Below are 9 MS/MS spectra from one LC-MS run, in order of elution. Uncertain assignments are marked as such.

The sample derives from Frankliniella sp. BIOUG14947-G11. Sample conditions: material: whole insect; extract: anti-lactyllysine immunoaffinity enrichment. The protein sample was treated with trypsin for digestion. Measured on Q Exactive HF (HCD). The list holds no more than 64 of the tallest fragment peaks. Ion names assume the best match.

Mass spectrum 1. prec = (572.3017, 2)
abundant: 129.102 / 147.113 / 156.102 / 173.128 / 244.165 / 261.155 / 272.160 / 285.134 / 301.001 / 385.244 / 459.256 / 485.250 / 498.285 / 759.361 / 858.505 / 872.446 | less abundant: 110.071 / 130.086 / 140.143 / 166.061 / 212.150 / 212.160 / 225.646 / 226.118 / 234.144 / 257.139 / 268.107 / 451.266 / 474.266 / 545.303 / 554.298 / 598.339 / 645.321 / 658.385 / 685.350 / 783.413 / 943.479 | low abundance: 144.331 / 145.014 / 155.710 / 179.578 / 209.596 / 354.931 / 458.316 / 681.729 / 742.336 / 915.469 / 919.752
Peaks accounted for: y4 459.256; y8 872.446; a2 244.165; y1-H2O 129.102; y7 759.361; b2 272.160; b3 385.244; a1 173.128; y1 147.113; int(PQ) 226.118; y9 943.479; y1-NH3 130.086; b6 685.350; y2 234.144; y6 645.321; y7-NH3 742.336
Peptide call: K(lac)ALNADPQSK, 90%
Backbone bonds with an ion: 7 of 9; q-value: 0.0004; Precursor neutral mass: 1142.589 Da; Order not fixed by the main ion series: A5-D6, P7-Q8

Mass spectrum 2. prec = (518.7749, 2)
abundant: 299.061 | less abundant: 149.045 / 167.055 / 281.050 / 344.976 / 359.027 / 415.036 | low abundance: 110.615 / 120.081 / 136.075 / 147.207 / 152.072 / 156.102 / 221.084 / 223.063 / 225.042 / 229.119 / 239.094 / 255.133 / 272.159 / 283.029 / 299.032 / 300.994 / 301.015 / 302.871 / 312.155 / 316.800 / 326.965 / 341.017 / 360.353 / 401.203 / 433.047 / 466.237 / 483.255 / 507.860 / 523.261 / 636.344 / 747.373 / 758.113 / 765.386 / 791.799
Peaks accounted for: y7 765.386; y5 523.261; y6 636.344; b2 272.159; imm(F) 120.081; y7-H2O 747.373; b3 401.203; b2-NH3 255.133; y4 466.237; y8++ 483.255
Peptide call: AK(lac)ELGGFSR, 40%
Precursor neutral mass: 1035.535 Da

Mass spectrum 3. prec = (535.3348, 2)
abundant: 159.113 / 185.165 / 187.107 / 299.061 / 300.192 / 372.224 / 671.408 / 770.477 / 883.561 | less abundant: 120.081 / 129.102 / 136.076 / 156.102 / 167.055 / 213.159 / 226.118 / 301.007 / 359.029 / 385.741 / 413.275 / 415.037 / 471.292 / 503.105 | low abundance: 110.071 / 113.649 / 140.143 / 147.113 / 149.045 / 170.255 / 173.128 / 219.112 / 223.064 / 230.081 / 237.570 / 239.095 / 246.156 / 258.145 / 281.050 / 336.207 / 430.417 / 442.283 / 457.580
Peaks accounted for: a2 159.113; y3 372.224; y5 671.408; y6 770.477; b2 187.107; y7 883.561; int(VI-CO) 185.165; b3 300.192; y4 471.292; int(VI) 213.159; y6++ 385.741; y1-H2O 129.102; int(IVK(lac)) 413.275; int(PQ) 226.118; y7++ 442.283; y1 147.113; y5++ 336.207; y2-NH3 258.145
Peptide call: SVIVK(lac)VPQK, 90%
Backbone bonds with an ion: 6 of 8; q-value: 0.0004; Precursor neutral mass: 1068.655 Da; Order not fixed by the main ion series: S1-V2, P7-Q8

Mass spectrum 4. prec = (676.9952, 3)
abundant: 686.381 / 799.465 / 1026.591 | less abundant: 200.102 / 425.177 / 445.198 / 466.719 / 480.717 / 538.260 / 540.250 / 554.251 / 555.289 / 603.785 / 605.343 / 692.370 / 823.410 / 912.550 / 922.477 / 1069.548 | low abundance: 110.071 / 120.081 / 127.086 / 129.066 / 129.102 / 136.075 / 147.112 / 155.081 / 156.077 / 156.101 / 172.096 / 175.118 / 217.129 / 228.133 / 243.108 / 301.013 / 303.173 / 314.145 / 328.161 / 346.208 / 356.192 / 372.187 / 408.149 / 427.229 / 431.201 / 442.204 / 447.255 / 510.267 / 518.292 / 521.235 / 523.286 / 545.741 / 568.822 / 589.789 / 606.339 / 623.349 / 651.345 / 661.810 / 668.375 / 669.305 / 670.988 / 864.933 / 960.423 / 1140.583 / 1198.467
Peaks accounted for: b9++ 554.251; y7 823.410; b8++ 480.717; y6 692.370; b7++ 445.198; b10++ 603.785; y5 605.343; y8 922.477; y9 1069.548; y1 175.118; y5++ 303.173; imm(Y) 136.075; b9-NH3++ 545.741; precursor-H2O+++ 670.988; imm(H) 110.071; b11++ 669.305; imm(F) 120.081; y10 1140.583; b8 960.423; y14++ 864.933
Peptide call: DGQK(lac)HNHAFVMSPVAYR, 80%
Precursor neutral mass: 2027.964 Da

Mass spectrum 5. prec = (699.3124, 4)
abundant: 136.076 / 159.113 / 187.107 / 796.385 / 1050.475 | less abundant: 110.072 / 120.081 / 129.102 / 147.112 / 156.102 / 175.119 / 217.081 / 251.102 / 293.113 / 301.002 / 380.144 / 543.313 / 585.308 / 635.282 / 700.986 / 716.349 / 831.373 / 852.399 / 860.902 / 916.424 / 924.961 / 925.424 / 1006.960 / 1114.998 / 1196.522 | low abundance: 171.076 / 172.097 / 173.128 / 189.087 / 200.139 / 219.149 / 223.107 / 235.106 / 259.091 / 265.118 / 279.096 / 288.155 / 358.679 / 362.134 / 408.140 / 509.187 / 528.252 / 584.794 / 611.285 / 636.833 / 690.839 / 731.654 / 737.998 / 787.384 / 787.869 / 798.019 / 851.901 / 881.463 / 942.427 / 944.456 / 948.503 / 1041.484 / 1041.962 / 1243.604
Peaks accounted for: a2 159.113; imm(Y) 136.076; y17++ 1050.475; b2 187.107; y13++ 796.385; y16++ 1006.960; y15++ 925.424; int(YE) 293.113; int(SY) 251.102; y18++ 1114.998; int(TD) 217.081; y14++ 860.902; int(TDY) 380.144; y1 175.119; y6 831.373; y15-H2O++ 916.424; imm(H) 110.072; y14-NH3++ 852.399; y5 716.349; y19++ 1196.522; int(TDYE) 509.187; y7 944.456; y5++ 358.679; y11++ 690.839; int(YE-CO) 265.118; y14-H2O++ 851.901; int(SY-CO) 223.107; y19+++ 798.019; b3 288.155; int(DYE) 408.140; y13-NH3++ 787.869; int(EE) 259.091; y17-NH3++ 1041.962; int(TD-CO) 189.087; y10 1243.604; int(TDY-H2O) 362.134; int(DY) 279.096; y13-H2O++ 787.384
Peptide call: SVTDYESYEEPNHAEVIDM(ox)GK(lac)HR, 80%
Precursor neutral mass: 2793.220 Da

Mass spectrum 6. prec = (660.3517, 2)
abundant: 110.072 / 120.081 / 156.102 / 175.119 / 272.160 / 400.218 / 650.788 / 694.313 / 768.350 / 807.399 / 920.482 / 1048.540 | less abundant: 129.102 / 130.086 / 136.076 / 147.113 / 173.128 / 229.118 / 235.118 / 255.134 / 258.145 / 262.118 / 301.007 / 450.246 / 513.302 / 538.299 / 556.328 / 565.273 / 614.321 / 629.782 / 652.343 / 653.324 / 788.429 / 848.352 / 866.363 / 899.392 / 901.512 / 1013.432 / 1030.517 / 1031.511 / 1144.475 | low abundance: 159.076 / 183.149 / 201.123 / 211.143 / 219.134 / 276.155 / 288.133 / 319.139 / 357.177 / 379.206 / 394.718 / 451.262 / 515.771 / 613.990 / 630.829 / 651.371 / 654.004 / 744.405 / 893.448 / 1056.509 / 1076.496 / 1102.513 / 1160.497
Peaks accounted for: imm(F) 120.081; y9 1048.540; b2 272.160; y8 920.482; y6 694.313; y7 807.399; y1 175.119; b3 400.218; y4 450.246; y9-NH3 1031.511; y5 565.273; b4 513.302; b2-NH3 255.134; y9-H2O++ 515.771; y3 379.206
Peptide call: AK(lac)QLIEDAGFR, 90%
Backbone bonds with an ion: 8 of 10; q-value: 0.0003; Precursor neutral mass: 1318.689 Da; Order not fixed by the main ion series: A1-K2, G9-F10

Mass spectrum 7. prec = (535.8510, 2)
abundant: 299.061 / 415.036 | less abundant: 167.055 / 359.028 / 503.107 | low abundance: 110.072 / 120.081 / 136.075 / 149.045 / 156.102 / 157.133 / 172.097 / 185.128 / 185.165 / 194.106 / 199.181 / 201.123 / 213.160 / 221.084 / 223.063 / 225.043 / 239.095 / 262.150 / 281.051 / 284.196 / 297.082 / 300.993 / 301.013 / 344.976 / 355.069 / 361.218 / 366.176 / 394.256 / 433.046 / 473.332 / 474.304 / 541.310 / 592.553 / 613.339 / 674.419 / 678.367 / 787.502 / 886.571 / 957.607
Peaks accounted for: y5 674.419; y6 787.502; b2 185.128; y7 886.571; a2 157.133; y4 474.304; b3 284.196; y8 957.607; y6++ 394.256; y2 262.150; y3 361.218
Peptide call: LAVIK(lac)LVSR, 40%
Precursor neutral mass: 1069.687 Da

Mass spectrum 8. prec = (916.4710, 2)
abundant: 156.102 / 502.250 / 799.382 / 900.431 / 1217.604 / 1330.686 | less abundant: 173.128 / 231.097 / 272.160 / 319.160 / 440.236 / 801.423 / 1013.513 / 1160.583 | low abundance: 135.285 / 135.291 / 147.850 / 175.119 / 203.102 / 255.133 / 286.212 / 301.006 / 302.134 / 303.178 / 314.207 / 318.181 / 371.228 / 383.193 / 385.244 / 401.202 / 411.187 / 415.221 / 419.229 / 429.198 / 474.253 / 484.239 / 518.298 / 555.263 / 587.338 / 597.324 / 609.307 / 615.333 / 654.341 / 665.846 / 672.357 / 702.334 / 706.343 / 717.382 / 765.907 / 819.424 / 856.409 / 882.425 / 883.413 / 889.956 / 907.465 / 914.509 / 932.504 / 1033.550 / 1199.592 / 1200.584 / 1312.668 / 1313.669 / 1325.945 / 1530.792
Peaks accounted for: y10 1217.604; b4 502.250; y11 1330.686; y6 799.382; y7 900.431; y8 1013.513; y3 440.236; int(AK(lac)) 272.160; b2 231.097; y9 1160.583; y13++ 801.423; b5 615.333; b4-H2O 484.239; b3 302.134; b7 819.424; a4 474.253; int(EAK(lac)) 401.202; a5 587.338; b5-H2O 597.324; y10-NH3 1200.584; int(EAK(lac)-H2O) 383.193; int(AK(lac)I) 385.244; y1 175.119; int(K(lac)I-CO) 286.212; y2 303.178; y12++ 765.907; y12 1530.792; int(K(lac)I) 314.207; y10++ 609.307; precursor-H2O++ 907.465; a2 203.102; b6 672.357; y4 555.263; y10-H2O 1199.592; b6-H2O 654.341; y11++ 665.846; b8 932.504; y7-H2O 882.425; int(IGF) 318.181; y7-NH3 883.413; y5 702.334; int(K(lac)IGF) 518.298; y11-NH3 1313.669; int(K(lac)IG) 371.228; b9 1033.550; y11-H2O 1312.668; int(GFIT) 419.229
Peptide call: TEAK(lac)IGFITPFDHQR, 90%
Backbone bonds with an ion: 13 of 14; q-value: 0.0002; Precursor neutral mass: 1830.927 Da; Order not fixed by the main ion series: T1-E2

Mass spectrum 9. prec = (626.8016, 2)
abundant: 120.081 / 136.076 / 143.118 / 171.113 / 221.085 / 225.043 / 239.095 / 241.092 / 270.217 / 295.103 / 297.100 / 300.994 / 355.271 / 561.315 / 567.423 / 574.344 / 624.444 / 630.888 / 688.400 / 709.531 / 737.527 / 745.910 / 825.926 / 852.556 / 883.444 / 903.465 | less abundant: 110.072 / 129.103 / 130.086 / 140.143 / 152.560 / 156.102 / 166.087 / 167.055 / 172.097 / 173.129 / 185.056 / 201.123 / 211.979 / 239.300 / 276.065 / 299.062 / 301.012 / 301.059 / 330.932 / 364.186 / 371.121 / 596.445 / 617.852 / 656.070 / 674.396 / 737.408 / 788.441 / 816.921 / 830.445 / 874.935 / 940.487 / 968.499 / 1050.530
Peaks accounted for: imm(F) 120.081; y3 561.315; y6 903.465; y5 788.441; y7 1050.530; y4 674.396; b2-H2O 185.056
Peptide call: DSFDNIWK(lac)R, 40%
Precursor neutral mass: 1251.589 Da